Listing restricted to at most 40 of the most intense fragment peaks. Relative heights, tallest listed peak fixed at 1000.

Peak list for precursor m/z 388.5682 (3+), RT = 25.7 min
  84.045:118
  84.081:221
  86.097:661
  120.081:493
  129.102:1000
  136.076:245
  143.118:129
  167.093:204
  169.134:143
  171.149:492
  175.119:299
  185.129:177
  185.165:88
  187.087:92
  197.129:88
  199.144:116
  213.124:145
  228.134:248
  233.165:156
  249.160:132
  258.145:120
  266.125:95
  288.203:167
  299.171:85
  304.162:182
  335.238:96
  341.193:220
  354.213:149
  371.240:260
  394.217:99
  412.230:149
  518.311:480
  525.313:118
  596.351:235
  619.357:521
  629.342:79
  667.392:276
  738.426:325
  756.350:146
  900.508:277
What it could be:
- VVAGVAAALAH[Carbamidomethyl]K | 0.75
- anything else | 0.25
Measured neutral mass: 1162.683 Da
Interpreted peaks: 84.081 immonium K-NH3, 86.097 immonium L/I, 129.102 y1-H2O, 171.149 a2, 199.144 b2, 228.134 int VAG, 299.171 int AGVA, 341.193 y2, 394.217 y3-H2O, 412.230 y3, 525.313 y4, 596.351 y5, 667.392 y6, 738.426 y7

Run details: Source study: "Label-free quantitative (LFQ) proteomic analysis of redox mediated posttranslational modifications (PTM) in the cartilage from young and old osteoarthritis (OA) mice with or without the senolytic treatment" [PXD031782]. Organism of origin: Mus musculus. Sample details: strain: C57BL/6; material: knee joint cartilage; health: osteoarthritis (anterior cruciate ligament transection). Proteins were subjected to digestion with trypsin. Mass spectrometer: Q Exactive HF.